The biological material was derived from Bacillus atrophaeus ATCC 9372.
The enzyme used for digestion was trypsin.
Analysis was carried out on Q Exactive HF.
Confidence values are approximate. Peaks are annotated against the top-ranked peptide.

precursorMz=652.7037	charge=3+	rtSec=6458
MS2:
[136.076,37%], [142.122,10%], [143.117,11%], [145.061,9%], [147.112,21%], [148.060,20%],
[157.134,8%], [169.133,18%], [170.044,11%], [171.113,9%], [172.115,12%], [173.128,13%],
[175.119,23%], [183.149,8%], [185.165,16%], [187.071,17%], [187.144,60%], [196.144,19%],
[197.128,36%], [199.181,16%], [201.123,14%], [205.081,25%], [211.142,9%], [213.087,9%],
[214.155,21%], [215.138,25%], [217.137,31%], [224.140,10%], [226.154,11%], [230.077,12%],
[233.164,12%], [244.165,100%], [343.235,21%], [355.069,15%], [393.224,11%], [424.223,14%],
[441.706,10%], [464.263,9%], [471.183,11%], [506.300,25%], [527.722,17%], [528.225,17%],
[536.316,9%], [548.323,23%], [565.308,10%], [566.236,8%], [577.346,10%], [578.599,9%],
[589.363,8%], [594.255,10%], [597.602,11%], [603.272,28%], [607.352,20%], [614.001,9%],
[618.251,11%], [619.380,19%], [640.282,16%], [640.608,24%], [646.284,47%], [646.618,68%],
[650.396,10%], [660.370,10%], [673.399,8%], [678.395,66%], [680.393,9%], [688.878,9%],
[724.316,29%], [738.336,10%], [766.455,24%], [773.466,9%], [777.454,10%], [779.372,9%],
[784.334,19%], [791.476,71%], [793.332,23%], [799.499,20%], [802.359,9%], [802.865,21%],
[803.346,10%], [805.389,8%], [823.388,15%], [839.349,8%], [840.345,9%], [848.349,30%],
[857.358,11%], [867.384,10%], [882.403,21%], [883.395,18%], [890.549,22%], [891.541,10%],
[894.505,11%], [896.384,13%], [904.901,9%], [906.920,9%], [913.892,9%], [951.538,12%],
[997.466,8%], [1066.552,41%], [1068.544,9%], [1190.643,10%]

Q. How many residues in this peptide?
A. The peptide has 19 residues.

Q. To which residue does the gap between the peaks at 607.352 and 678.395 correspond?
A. With a residue mass of 71.037, alanine (A) matches the gap of 71.043.

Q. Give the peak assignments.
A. 147.112 y1 +K | 244.165 y2 +P | 343.235 y3 +V | 506.300 y4 +Y | 619.380 y5 +L | 766.455 y6 +F | 894.505 y8 +GA | 951.538 y9 +G | 1066.552 y10 +N[Deamidated] | 215.138 b2 +LT | 536.316 b5 +ALH | 607.352 b6 +A | 678.395 b7 +A | 791.476 b8 +L | 890.549 b9 +V | 1190.643 b13 | 226.154 y2-18 | 197.128 b2-18 | 660.370 b7-18 | 773.466 b8-18 | 187.144 a2 | 650.396 a7 | 230.077 internal-N[Deamidated]GG | 393.224 internal-ALHA | 424.223 internal-FLY | 136.076 immonium Y

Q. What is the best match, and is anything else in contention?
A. LTALHAALVN[Deamidated]GGAFLYVPK
ID confidence: high, 99%
Runners-up: none

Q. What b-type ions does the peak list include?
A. b2, b5, b6, b7, b8, b9 and b13.